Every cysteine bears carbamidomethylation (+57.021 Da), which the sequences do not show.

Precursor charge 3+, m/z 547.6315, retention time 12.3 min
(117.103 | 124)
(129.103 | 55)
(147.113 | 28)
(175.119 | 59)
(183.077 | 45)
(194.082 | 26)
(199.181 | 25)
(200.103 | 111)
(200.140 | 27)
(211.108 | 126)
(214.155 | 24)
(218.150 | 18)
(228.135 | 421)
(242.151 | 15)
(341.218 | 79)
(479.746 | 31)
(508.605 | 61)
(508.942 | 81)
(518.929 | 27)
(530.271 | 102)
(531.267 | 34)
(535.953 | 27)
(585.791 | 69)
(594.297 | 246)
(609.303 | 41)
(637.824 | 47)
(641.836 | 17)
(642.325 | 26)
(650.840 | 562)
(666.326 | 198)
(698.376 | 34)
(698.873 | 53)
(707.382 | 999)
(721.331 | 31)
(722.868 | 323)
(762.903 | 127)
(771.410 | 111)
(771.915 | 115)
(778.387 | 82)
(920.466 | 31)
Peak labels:
175.119	y1
479.746	y8 2+
530.271	y9 2+
594.297	y10 2+
650.840	y11 2+
707.382	y12 2+
771.410	y13 2+
228.135	b2
341.218	b3
641.836	y11-H2O 2+
642.325	y11-NH3 2+
698.376	y12-H2O 2+
698.873	y12-NH3 2+
762.903	y13-NH3 2+
211.108	b2-NH3
200.140	a2
214.155	int(QI-CO)
242.151	int(QI)
771.915	y13 2+ iso1
Rank 1: VQIIQTSTNTSHRR
Confidence: almost certain
PTMs: none | Elemental formula: C67H117N25O23 | Monoisotopic mass: 1639.8754 Da | Mass error: -1.7 ppm | Intensity explained: 68% | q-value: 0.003 | Precursor neutral mass: 1639.873 Da | Stretches of unproven order: S7-R13

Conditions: Enzyme: trypsin. Recorded on Q Exactive.